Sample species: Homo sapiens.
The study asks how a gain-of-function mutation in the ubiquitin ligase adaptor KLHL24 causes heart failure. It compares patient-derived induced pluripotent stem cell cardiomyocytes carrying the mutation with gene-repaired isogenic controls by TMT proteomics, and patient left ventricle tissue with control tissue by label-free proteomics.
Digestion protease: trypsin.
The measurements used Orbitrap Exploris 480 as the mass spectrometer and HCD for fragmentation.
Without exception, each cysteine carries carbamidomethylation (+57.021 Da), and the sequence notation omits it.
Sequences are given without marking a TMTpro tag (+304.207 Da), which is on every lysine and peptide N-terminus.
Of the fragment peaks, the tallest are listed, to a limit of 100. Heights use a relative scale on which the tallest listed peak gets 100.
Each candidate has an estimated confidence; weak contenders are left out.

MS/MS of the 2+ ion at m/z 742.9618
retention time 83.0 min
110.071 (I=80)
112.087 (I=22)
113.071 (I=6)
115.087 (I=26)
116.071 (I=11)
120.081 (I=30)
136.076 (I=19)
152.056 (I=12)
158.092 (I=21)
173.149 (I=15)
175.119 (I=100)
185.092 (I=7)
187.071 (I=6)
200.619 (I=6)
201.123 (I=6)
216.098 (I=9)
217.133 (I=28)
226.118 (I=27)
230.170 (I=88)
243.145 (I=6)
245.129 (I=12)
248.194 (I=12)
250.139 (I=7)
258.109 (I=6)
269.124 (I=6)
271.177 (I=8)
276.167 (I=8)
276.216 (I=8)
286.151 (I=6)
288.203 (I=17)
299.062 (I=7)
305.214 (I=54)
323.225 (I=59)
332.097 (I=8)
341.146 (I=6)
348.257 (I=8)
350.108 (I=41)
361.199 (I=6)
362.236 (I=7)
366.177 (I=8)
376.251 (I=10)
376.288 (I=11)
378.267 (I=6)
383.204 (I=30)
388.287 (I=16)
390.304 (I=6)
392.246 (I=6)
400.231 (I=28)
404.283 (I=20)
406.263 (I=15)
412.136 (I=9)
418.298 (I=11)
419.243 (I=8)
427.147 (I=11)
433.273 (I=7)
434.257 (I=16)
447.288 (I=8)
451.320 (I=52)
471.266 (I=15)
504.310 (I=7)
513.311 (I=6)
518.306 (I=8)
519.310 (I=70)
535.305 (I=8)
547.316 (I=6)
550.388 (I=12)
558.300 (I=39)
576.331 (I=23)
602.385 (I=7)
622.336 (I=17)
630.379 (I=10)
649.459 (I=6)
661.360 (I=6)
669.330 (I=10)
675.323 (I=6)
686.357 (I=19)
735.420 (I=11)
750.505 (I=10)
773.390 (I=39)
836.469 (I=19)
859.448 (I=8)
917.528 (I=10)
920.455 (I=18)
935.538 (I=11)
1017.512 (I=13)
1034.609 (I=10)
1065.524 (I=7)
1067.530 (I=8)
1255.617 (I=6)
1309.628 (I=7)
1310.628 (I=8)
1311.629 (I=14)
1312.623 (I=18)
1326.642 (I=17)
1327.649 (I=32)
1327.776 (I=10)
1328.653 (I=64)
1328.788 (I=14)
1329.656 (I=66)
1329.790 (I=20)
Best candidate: TESITVVK
Confidence: probable
Theoretical neutral mass: 1483.9107 Da; Error: -1.1 ppm; Bonds covered: 7 of 7; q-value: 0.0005; Protein: Tectonin beta-propeller repeat-containing protein 2 (TECPR2, O15040); Residues: 76-83; Precursor neutral mass: 1483.909 Da; Order not shown by the fragments: none
Peak assignments:
| m/z | ion |
|---|---|
| 451.320 | y1 |
| 550.388 | y2 |
| 649.459 | y3 |
| 750.505 | y4 |
| 406.263 | b1 |
| 535.305 | b2 |
| 622.336 | b3 |
| 735.420 | b4 |
| 836.469 | b5 |
| 935.538 | b6 |
| 1034.609 | b7 |
| 917.528 | b6-H2O |
| 378.267 | a1 |
| 305.214 | whole tag |